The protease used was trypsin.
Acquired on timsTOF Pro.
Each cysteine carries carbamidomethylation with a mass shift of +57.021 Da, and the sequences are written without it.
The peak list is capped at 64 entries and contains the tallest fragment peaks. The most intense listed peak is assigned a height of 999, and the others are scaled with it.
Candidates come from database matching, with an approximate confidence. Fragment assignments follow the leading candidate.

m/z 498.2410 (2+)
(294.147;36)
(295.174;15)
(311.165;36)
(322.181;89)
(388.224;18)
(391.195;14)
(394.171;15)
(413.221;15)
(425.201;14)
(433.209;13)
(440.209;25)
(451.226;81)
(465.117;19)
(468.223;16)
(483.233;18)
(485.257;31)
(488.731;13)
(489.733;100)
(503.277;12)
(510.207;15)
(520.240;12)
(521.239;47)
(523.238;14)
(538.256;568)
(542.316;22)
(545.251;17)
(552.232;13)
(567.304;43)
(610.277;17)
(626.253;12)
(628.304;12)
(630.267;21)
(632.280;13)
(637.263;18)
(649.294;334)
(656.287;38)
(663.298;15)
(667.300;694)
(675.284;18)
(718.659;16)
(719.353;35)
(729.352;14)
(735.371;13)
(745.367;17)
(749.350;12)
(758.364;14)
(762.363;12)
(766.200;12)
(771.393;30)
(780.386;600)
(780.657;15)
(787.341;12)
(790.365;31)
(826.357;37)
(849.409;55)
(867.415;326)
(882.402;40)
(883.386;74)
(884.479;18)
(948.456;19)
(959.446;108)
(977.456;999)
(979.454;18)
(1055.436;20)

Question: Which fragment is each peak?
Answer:
* 322.181 = y2 +FR
* 451.226 = y3 +E
* 538.256 = y4 +S
* 667.300 = y5 +E
* 780.386 = y6 +L
* 867.415 = y7 +S
* 545.251 = b5
* 433.209 = y3-H2O
* 520.240 = y4-H2O
* 521.239 = y4-NH3
* 649.294 = y5-H2O
* 762.363 = y6-H2O
* 849.409 = y7-H2O
* 425.201 = y7-H2O 2+
* 311.165 = b3-H2O
* 440.209 = b4-H2O
* 656.287 = b6-H2O
* 489.733 = precursor-NH3 2+

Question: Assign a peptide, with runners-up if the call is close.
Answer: QSLESEFR
Certainty: 99%
Close rivals: none close

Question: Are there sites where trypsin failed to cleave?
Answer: No missed cleavages.

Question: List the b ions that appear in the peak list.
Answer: b5.

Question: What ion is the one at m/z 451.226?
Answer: m/z 451.226 is due to y3, that is, the last 3 residues (EFR), charge 1+.

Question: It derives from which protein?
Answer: t-SNARE coiled-coil homology domain-containing protein (PDIGIT_LOCUS8961, A0A9W4UG63), residues 153 to 160.